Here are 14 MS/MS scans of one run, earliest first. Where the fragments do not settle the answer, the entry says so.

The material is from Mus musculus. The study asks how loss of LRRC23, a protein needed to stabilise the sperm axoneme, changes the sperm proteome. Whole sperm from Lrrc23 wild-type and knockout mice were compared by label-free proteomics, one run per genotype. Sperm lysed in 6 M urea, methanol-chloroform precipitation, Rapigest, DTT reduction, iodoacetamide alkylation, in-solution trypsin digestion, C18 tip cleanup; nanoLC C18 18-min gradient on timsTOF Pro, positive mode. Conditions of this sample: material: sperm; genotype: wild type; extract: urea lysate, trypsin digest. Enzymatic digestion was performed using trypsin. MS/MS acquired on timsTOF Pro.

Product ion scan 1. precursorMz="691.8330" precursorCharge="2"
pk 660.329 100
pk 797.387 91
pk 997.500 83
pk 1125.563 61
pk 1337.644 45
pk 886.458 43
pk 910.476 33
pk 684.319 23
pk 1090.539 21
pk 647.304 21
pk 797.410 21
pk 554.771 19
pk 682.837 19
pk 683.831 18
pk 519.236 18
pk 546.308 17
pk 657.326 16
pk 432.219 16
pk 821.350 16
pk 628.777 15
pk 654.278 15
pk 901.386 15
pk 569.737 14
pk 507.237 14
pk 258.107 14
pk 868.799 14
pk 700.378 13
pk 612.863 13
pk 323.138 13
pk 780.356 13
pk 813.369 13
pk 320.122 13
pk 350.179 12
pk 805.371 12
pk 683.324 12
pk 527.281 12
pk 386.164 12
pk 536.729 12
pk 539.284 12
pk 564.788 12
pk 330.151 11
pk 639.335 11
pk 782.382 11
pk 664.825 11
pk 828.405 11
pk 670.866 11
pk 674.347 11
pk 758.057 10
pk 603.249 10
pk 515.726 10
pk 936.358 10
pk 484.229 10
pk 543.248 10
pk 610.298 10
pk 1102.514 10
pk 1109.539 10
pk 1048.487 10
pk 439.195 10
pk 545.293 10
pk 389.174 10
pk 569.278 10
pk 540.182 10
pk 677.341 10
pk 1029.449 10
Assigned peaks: b2 (258.11); b3 (386.16); y3 (432.22); y9-NH3++ (554.77); y5 (660.33); precursor-NH3++ (683.32); precursor-NH3++ isotope (683.83); y6-NH3 (780.36); y6 (797.39); y7 (910.48); y8 (997.50); y9 (1125.56)
Sequence: (cam)-AEQSLHDLQER
P(correct): 45%
Next best: AE(cam)QSLHDLQER, 20%; something else, 35%
Same sequence; the site is what is uncertain.
Observed mass: 1381.651 Da

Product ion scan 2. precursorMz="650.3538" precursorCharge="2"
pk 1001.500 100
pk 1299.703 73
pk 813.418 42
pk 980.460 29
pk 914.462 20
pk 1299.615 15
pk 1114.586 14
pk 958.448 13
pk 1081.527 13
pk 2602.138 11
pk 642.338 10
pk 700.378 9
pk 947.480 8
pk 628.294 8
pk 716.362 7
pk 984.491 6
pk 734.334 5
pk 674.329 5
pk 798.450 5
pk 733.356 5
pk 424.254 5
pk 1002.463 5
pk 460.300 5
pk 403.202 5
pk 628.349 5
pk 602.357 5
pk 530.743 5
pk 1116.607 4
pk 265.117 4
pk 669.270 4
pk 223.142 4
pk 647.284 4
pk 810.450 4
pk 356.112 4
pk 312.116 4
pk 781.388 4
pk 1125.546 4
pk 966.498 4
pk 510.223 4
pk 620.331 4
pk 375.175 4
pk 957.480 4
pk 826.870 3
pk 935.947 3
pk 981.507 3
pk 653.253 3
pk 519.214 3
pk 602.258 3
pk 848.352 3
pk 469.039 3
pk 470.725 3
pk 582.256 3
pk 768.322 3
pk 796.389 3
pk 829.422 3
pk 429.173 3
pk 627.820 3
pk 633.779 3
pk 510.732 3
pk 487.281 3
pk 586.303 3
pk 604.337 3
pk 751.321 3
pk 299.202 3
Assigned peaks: b2 (299.20); y3 (403.20); b4 (487.28); y6 (716.36); b7-NH3 (781.39); y7-NH3 (796.39); b7 (798.45); y7 (813.42); y8 (914.46); y9-NH3 (984.49); y9 (1001.50); y10 (1114.59)
Sequence: (cam)-KISTPVDVNNR
P(correct): 55%
Next best: K(cam)ISTPVDVNNR, 20%; something else, 25%
Same sequence; the site is what is uncertain.
Observed mass: 1298.693 Da

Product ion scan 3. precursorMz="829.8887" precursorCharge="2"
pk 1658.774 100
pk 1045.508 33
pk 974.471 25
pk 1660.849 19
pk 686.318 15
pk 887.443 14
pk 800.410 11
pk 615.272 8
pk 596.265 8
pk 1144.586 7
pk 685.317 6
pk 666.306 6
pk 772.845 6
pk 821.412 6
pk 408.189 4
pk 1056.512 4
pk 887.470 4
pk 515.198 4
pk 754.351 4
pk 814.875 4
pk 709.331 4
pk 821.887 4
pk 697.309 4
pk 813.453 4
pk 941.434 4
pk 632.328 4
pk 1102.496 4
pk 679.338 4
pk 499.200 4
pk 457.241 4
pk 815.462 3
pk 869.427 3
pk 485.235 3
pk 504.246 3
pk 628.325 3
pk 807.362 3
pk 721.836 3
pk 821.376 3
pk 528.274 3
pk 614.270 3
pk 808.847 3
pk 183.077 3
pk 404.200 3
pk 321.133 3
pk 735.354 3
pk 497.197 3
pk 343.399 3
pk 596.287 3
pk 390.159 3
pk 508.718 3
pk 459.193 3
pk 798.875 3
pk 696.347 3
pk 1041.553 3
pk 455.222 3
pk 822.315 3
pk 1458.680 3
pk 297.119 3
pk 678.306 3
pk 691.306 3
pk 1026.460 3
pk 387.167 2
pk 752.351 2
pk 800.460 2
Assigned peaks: b2-H2O (183.08); b5-H2O (497.20); b5 (515.20); b6-H2O (596.27); b6 (614.27); y5 (632.33); b7 (685.32); b8-H2O (754.35); y7 (800.41); precursor-NH3++ (821.38); y8-H2O (869.43); y8 (887.44); y9 (974.47); y10 (1045.51); y11 (1144.59); y14 (1458.68); precursor (1658.77)
Sequence: EAGEQVASSPAEVAE(cam)K
P(correct): 20%
Next best: EAGEQVASSPAE(cam)VAEK, 20%; something else, 60%
Same sequence; the site is what is uncertain.
Observed mass: 1657.763 Da

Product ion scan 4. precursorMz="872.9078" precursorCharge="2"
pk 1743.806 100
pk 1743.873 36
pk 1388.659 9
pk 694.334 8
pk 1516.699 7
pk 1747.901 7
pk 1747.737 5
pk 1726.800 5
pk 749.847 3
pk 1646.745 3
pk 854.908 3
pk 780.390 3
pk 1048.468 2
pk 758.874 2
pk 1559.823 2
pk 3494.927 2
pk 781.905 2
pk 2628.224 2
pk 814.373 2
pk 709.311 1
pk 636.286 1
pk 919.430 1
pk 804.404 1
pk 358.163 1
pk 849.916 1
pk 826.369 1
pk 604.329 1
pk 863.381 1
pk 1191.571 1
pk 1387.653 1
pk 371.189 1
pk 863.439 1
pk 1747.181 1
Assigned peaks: b3 (358.16); y5 (604.33); y12++ (694.33); y13-H2O++ (749.85); y7 (804.40); y14-H2O++ (814.37); b7 (826.37); y8 (919.43); y9 (1048.47); y12 (1387.65); y13 (1516.70)
Sequence: VEEPLEEDEAAKEEK
P(correct): 90%
Next best: -
Bonds covered: 6 of 14; From protein: Endoplasmin (Hsp90b1, P08113); Observed mass: 1743.801 Da

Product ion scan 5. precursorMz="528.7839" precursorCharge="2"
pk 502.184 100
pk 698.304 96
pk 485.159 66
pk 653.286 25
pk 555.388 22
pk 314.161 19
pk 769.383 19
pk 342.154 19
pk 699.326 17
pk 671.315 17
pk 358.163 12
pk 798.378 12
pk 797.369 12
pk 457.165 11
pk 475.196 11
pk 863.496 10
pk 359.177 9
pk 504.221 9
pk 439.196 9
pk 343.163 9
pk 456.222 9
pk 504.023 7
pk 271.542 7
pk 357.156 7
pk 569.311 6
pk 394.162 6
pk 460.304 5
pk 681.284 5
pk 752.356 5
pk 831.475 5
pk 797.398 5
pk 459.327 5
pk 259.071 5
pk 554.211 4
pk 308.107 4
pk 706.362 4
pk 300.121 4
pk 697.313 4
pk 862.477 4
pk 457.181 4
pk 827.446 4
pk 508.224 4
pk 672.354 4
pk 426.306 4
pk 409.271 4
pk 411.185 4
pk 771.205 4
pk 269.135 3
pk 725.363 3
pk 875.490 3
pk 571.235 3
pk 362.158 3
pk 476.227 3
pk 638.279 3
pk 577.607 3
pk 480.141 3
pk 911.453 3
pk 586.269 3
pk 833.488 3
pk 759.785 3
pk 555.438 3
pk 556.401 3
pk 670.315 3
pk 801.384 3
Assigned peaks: b4++ (300.12); internal FC(cam) (308.11); a2 (314.16); b2 (342.15); internal C(cam)PV (357.16); internal C(cam)PVV (456.22); b3 (502.18); internal FC(cam)PV (504.22); y5 (555.39); b5 (698.30); b6 (797.37); b6 isotope (798.38); y7 (862.48)
Sequence: (cam)-HFC(cam)PVVLK
P(correct): 80%
Next best: H(cam)FC(cam)PVVLK, 10%
Same sequence; the site is what is uncertain.
From protein: Adenylate kinase 9 (Ak9, G3UYQ4); Observed mass: 1055.553 Da

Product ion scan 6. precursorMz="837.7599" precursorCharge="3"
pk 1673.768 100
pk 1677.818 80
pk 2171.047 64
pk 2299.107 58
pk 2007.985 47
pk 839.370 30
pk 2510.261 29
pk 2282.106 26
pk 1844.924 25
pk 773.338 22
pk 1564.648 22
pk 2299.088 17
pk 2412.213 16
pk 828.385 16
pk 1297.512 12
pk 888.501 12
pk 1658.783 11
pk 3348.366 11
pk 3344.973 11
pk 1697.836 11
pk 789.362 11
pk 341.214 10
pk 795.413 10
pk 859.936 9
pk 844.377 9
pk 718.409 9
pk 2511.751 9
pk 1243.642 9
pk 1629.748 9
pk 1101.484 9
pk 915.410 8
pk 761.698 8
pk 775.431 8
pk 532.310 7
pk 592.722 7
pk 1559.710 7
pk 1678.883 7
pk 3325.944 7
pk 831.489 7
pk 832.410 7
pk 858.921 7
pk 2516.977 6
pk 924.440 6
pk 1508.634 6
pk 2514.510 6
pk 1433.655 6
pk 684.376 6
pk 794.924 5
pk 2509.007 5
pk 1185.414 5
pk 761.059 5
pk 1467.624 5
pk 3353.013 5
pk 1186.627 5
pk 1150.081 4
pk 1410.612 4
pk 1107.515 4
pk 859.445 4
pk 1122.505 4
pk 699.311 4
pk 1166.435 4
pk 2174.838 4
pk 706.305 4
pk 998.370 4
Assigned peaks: none made
Sequence: no reliable match
Observed mass: 2510.258 Da

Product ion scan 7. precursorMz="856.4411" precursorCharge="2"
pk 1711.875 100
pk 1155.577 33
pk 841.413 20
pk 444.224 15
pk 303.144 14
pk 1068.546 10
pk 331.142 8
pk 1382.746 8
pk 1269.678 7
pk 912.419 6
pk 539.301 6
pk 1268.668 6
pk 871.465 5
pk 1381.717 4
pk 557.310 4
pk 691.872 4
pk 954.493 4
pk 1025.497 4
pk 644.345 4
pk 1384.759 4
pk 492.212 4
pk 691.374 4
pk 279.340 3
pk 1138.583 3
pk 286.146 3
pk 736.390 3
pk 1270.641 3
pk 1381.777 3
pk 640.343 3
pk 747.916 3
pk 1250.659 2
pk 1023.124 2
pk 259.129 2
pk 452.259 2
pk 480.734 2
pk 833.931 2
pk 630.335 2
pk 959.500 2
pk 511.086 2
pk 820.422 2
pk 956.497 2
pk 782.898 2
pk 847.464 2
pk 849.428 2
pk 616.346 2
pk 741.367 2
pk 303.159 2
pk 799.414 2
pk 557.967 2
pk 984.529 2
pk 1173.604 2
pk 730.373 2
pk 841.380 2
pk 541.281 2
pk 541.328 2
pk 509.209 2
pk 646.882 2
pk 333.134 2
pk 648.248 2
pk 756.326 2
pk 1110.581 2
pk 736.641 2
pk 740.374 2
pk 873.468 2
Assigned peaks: a2 (303.14); b2 (331.14); b3 (444.22); y4 (452.26); y5 (539.30); b4 (557.31); a5 (616.35); y6 (640.34); b5 (644.35); y13++ (691.37); y13++ isotope (691.87); b6-H2O (740.37); b6-NH3 (741.37); y14++ (747.92); y8 (841.41); b7 (871.47); y9 (954.49); y10 (1068.55); y11 (1155.58); b10 (1173.60); y12-H2O (1250.66); y12 (1268.67); y12 isotope (1269.68); y13 (1381.72); precursor (1711.88)
Sequence: (cam)-C(cam)ILLSNLSNTSHAPK
P(correct): 90%
Next best: -
Bonds covered: 10 of 14; From protein: Fatty acid synthase (Fasn, P19096); Observed mass: 1710.868 Da

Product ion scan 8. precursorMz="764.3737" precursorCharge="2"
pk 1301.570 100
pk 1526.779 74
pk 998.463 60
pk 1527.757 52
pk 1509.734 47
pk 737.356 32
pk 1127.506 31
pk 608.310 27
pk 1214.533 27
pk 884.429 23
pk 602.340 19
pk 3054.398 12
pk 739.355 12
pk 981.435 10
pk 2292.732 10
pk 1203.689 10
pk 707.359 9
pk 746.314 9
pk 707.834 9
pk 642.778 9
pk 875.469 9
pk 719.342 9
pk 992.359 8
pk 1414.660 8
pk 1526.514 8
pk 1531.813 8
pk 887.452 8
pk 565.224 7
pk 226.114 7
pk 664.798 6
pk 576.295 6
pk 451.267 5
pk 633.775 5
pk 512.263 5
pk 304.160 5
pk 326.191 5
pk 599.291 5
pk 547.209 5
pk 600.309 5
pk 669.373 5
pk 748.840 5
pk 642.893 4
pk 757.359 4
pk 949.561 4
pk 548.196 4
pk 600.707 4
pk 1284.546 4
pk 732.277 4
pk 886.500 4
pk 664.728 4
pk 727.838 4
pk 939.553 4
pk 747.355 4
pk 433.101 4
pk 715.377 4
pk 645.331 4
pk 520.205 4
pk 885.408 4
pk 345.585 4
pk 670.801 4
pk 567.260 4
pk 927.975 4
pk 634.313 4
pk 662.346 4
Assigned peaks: none made
Sequence: unidentified
Observed mass: 1526.733 Da

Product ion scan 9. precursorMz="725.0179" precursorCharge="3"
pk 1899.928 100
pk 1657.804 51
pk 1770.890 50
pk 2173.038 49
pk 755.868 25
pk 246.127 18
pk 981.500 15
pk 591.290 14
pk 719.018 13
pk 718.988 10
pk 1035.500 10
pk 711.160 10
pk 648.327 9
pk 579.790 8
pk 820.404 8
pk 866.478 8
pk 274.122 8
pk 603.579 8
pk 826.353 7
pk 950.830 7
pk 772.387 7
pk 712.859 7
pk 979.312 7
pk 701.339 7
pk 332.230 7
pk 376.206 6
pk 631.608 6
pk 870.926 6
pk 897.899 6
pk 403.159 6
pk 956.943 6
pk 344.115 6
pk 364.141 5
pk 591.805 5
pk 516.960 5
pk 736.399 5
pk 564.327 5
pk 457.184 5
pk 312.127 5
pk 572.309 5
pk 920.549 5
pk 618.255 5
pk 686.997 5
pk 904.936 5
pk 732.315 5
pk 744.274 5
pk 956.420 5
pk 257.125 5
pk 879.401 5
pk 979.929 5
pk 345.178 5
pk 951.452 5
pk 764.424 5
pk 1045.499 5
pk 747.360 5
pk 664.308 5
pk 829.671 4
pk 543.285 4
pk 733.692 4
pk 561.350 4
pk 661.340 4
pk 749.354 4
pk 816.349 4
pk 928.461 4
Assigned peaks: a2 (246.13); b2 (274.12); y2 (332.23); b3 (403.16); y9++ (591.29); precursor-H2O+++ (719.02); y12-NH3++ (747.36); y12++ (755.87); y13-H2O++ (820.40); y6 (866.48); b7 (879.40); y7 (981.50); b9-H2O (1045.50); y13 (1657.80); y14 (1770.89); y15 (1899.93); precursor (2173.04)
Sequence: C(cam)LELFSELAEDKENYK(cam)K
P(correct): 55%
Next best: C(cam)LELFSELAEDKE(cam)NYKK, 10%; C(cam)LELFSELAEDK(cam)ENYKK, 5%; something else, 30%
Same sequence; the site is what is uncertain.
Observed mass: 2172.032 Da

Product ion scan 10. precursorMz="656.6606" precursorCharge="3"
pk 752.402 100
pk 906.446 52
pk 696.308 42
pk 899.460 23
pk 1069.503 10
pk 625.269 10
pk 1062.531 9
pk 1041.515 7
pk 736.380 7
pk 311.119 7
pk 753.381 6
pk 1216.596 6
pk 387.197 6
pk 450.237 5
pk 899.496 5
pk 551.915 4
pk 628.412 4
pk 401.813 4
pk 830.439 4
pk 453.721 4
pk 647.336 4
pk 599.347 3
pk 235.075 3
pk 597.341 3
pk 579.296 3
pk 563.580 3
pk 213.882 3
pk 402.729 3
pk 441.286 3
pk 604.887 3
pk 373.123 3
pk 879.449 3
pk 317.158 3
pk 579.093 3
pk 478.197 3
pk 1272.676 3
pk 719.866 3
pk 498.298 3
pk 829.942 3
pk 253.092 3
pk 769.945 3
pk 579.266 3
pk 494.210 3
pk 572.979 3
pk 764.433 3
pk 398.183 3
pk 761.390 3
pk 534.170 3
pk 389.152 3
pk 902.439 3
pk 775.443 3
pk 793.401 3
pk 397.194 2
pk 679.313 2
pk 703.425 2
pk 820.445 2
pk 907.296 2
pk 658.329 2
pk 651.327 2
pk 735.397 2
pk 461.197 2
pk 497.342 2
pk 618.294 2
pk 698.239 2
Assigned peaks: b3-H2O (389.15); y7++ (450.24); b8++ (453.72); b4 (478.20); y9-H2O++ (579.30); b5 (625.27); b6 (696.31); y6 (752.40); y14++ (829.94); y14++ isotope (830.44); y7 (899.46); b8 (906.45); a9 (1041.52); y8 (1062.53); b9 (1069.50); b10 (1216.60); y10 (1272.68)
Sequence: DH(cam)PAFAPLYFPTELHR
P(correct): 10%
Next best: (cam)-DHPAFAPLYFPTELHR, 10%; D(cam)HPAFAPLYFPTELHR, 5%; something else, 75%
Same sequence; the site is what is uncertain.
Observed mass: 1966.960 Da

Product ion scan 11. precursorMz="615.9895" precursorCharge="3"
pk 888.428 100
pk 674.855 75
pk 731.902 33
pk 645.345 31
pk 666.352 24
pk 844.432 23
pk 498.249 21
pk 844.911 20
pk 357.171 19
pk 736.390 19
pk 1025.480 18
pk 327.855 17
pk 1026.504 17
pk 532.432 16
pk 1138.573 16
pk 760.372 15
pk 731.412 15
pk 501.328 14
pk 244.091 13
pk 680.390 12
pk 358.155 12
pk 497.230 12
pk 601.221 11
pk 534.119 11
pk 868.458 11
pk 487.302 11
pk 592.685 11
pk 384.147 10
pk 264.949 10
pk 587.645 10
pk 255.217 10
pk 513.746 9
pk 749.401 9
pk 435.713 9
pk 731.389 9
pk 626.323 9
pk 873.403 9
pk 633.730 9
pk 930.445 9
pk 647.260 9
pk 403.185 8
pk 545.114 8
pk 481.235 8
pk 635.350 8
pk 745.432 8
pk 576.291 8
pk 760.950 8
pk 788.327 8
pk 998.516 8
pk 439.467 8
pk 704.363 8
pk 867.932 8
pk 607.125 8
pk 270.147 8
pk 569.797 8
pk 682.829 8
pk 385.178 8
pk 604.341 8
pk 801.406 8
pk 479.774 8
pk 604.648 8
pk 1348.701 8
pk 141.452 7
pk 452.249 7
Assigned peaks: internal QD (244.09); b4 (385.18); y7-H2O++ (435.71); b9++ (479.77); b5 (498.25); y9++ (569.80); y10++ (626.32); y5 (645.35); y11-NH3++ (666.35); y11++ (674.86); y12++ (731.41); y6 (760.37); y7 (888.43); y8 (1025.48); y9 (1138.57); y11 (1348.70)
Sequence: S(-h2o)VSELPILHQDWLNGR
P(correct): 30%
Next best: SVS(-h2o)ELPILHQDWLNGR, 30%; SVSE(-h2o)LPILHQDWLNGR, 25%
Same sequence; the site is what is uncertain.
Observed mass: 1844.947 Da

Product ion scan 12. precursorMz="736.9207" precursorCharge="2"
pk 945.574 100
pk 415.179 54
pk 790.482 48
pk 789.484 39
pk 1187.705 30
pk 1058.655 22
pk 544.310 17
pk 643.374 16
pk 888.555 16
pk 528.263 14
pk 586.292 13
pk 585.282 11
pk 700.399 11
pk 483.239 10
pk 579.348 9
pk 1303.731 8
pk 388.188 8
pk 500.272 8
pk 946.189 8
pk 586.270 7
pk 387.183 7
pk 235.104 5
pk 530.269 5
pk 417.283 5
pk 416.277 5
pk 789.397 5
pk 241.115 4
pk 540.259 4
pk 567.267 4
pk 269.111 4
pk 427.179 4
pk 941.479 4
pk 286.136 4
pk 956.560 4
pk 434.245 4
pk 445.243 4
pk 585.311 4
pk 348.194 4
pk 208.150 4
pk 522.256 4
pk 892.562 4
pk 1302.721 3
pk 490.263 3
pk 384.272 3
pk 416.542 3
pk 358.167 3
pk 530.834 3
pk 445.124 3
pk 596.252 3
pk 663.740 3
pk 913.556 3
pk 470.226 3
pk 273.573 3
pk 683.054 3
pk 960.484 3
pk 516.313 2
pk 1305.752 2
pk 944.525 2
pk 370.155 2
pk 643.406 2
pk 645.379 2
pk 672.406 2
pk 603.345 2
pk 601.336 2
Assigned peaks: b2 (286.14); a3 (387.18); b3 (415.18); y4 (416.28); internal PLYA (445.24); a4 (500.27); b4 (528.26); internal PLYAV (544.31); b5-H2O (567.27); y5 (579.35); b5 (585.28); internal PLYAVV (643.37); y7 (789.48); y8 (888.56); y9 (945.57); y10 (1058.66); y11 (1187.71); y12 (1302.72)
Sequence: (cam)-LDELGVPLYAVVK
P(correct): 90%
Next best: -
Bonds covered: 8 of 12; From protein: Peroxiredoxin-like 2A (Prxl2a, Q9CYH2); Observed mass: 1471.827 Da

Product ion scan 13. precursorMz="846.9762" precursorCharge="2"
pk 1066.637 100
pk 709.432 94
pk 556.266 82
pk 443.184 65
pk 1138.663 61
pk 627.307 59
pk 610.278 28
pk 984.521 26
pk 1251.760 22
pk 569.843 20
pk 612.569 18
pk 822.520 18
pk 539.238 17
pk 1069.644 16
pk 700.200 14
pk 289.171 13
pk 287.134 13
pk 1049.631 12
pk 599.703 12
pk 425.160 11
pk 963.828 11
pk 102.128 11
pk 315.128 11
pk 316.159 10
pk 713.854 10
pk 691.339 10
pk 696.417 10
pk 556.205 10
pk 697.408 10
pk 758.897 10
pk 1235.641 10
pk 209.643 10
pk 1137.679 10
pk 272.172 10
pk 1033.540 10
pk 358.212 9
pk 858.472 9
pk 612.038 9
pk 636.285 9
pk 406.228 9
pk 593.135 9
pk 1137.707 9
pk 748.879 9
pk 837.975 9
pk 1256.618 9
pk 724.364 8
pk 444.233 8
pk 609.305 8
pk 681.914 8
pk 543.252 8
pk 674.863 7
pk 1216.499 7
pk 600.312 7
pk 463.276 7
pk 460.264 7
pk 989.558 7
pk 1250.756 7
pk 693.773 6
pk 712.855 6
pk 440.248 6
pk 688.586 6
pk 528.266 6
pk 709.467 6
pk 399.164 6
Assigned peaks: y2 (272.17); a3 (287.13); b3 (315.13); internal PFL (358.21); b4 (443.18); b5-NH3 (539.24); b5 (556.27); b6-H2O (609.31); b6-NH3 (610.28); b6 (627.31); y6 (709.43); b7 (724.36); y7 (822.52); precursor-H2O++ (837.98); b9 (984.52); y9-NH3 (1049.63); y9 (1066.64); y10 (1137.68); y11 (1250.76)
Sequence: (cam)-AGEQLAPFLPQLVPR
P(correct): 55%
Next best: AGE(cam)QLAPFLPQLVPR, 15%; something else, 30%
Same sequence; the site is what is uncertain.
Observed mass: 1691.938 Da

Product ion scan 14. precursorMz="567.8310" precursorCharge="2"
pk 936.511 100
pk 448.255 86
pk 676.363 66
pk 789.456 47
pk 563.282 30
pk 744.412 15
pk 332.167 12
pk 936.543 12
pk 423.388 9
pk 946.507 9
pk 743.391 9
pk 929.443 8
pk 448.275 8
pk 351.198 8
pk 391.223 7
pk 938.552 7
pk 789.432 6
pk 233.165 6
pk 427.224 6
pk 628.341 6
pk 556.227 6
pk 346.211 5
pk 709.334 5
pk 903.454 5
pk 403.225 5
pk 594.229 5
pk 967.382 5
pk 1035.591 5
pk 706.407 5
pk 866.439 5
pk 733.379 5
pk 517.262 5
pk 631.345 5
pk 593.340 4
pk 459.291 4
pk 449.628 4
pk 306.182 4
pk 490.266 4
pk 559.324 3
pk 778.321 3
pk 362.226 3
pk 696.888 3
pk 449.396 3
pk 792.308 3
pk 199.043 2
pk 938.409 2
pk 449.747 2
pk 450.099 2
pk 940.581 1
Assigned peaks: none made
Sequence: unassigned
Observed mass: 1133.647 Da